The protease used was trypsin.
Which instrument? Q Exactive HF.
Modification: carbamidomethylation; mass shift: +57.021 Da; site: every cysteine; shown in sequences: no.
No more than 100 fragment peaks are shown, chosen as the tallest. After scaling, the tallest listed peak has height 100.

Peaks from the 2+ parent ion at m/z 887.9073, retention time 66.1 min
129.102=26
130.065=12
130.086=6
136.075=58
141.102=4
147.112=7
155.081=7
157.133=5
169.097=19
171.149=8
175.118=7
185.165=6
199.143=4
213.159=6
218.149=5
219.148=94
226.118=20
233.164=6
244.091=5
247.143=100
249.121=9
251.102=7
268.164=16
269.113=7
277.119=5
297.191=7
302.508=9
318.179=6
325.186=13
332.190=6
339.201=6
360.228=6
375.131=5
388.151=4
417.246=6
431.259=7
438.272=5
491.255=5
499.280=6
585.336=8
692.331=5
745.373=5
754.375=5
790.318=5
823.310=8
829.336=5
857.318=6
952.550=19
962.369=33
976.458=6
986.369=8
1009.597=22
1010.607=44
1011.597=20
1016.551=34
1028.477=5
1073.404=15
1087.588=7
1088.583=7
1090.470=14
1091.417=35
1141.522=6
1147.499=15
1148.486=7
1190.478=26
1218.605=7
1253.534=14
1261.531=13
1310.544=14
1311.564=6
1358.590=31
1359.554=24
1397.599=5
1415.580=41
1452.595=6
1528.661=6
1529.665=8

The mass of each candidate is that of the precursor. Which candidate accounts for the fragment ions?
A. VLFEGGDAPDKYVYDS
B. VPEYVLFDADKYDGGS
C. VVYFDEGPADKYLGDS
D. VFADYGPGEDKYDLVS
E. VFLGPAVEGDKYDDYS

It's E: VFLGPAVEGDKYDDYS. b and y ions matched to peaks: 3 for A, 0 for B, 1 for C, 3 for D and 13 for E.

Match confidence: almost certain
Assignments:
  136.075 imm(Y)
  141.102 int(PA-CO)
  155.081 int(GP)
  169.097 int(PA)
  219.148 a2
  226.118 int(GPA)
  247.143 b2
  251.102 y2-H2O
  268.164 int(LGP)
  269.113 y2
  318.179 int(FLG)
  325.186 int(GPAV)
  339.201 int(LGPA)
  360.228 b3
  417.246 b4
  585.336 b6
  790.318 y6
  962.369 y8
  1073.404 y9-H2O
  1091.417 y9
  1190.478 y10
  1261.531 y11
  1358.590 y12
  1397.599 y13-H2O
  1415.580 y13
  1528.661 y14
  1529.665 y14 isotope